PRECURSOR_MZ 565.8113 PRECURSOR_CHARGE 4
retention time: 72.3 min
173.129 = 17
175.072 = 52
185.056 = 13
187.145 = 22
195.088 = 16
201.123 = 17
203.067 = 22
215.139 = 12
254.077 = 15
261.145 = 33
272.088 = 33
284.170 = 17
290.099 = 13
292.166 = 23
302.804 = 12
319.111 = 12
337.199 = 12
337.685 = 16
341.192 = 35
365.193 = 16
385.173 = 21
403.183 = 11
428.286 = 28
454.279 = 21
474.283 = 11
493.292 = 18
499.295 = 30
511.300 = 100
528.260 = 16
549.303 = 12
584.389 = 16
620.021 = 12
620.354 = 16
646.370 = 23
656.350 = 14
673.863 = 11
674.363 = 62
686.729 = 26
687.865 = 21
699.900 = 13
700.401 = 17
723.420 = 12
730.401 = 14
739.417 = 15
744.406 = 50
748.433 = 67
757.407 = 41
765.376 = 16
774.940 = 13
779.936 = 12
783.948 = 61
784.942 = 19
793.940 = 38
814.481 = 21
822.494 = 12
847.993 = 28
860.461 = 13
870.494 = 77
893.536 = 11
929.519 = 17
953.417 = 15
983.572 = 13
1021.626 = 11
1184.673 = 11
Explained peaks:
511.300 → y5
748.433 → y13^2
674.363 → y6
783.948 → y14^2
175.072 → a2
744.406 → b13^2
793.940 → b14^2
341.192 → y3
272.088 → b3-18
499.295 → y13^3
847.993 → y15^2
686.729 → y18^3
292.166 → YK internal
203.067 → b2
454.279 → y4
385.173 → b4-18
687.865 → b12^2
784.942 → b14-18^2
493.292 → y9^2
201.123 → SL internal
284.170 → y2
700.401 → y12^2 iso1
173.129 → SL-28 internal
929.519 → y16^2
337.685 → y6^2
195.088 → GH internal
765.376 → b7
365.193 → GLGH internal
620.354 → y16^3 iso1
185.056 → b2-18
290.099 → b3
699.900 → y12^2
620.021 → y16^3
403.183 → b4
Top hit: DSSLYKAPWARVLVYGLGHK [very high]
PTMs: none | Elemental formula: C106H162N28O27 | Calculated mass: 2259.2164 Da | Bonds covered: 15 of 19 | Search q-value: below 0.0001 | Protein match: HECT domain E3 ubiquitin protein ligase 4 (Hectd4, E9Q2E4) | Observed mass: 2259.216 Da | Residues whose order the peaks leave open: D1-S2, W9-R11, H19-K20

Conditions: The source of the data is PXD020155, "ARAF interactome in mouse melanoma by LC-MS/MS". Sample: Mus musculus. The sample: strain: NRAS-mutated mouse melanoma cells; material: cultured melanoma cells; medium: HAM F-12 with 10% fetal bovine serum; extract: anti-ARAF immunoprecipitation, on-bead tryptic digest. The protease here was trypsin. The peptide ions were fragmented by HCD; the mass spectrometer was Q Exactive HF-X.